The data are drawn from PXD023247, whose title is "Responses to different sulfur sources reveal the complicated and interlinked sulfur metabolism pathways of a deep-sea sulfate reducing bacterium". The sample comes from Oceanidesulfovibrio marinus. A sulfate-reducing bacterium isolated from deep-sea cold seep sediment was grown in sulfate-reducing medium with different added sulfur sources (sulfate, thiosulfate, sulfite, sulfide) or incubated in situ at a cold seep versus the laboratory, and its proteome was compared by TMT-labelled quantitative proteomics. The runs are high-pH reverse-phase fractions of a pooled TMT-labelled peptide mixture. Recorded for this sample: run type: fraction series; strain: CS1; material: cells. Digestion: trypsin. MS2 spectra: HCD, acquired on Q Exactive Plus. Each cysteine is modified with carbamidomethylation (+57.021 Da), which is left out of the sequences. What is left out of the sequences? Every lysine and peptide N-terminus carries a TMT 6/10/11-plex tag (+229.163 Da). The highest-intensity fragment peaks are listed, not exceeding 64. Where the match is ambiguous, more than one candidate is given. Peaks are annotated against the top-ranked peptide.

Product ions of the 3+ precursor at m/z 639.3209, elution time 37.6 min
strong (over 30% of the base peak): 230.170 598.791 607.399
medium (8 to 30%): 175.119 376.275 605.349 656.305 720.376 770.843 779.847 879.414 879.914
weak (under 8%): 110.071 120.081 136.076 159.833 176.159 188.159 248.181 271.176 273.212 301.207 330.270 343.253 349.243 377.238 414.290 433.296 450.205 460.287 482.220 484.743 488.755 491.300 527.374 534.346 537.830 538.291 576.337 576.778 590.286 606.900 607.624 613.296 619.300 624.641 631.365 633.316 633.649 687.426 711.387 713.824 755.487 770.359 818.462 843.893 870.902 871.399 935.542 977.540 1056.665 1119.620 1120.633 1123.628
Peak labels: none made
Putative peptide: not identified